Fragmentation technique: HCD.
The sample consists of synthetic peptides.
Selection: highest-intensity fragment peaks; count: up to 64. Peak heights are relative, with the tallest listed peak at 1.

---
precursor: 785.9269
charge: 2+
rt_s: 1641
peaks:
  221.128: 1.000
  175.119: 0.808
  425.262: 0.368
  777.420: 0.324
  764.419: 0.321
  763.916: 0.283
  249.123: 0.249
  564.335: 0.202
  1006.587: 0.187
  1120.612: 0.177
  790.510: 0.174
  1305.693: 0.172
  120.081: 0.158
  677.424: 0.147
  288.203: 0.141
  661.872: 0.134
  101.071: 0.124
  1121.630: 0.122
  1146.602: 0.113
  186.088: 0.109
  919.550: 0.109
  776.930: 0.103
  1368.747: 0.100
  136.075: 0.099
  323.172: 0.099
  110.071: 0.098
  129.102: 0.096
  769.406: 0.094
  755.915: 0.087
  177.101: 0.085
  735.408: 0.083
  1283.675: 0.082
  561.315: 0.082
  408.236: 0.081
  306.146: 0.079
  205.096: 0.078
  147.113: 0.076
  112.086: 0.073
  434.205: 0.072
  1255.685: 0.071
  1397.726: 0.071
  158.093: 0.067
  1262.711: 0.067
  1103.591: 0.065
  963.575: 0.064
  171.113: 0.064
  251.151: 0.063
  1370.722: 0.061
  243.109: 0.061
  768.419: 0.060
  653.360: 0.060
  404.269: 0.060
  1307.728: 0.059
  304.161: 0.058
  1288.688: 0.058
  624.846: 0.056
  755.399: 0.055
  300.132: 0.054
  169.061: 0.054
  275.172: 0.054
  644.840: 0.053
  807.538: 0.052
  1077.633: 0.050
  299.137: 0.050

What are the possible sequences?
#1 TFGQNSEIIRHIR 0.99

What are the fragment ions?
221.128 (a2), 175.119 (y1), 425.262 (y3), 777.420 (prec-NH3^2+), 249.123 (b2), 564.335 (y4-NH3), 1006.587 (y8-NH3), 1120.612 (y9-NH3), 790.510 (y6-NH3), 1305.693 (y11-NH3), 120.081 (immonium F), 677.424 (y5-NH3), 288.203 (y2), 661.872 (y11^2+), 101.071 (immonium Q), 1146.602 (b10), 186.088 (int GQ), 919.550 (y7-NH3), 776.930 (prec-H2O^2+), 110.071 (immonium H), 177.101 (int FG-CO), 735.408 (y12^2+), 408.236 (y3-NH3), 306.146 (b3), 205.096 (int FG), 112.086 (immonium R-NH3), 434.205 (b4), 158.093 (y1-NH3), 251.151 (int HI), 243.109 (int QN), 653.360 (y11-NH3^2+), 404.269 (y6^2+), 624.846 (y10-NH3^2+), 300.132 (int GQN), 807.538 (y6)

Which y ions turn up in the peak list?
y1, y2, y3, y6, y11 and y12.

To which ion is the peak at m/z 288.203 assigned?
The m/z 288.203 peak is y2, meaning the last 2 residues (IR), charge 1+.

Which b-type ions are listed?
b2, b3, b4 and b10.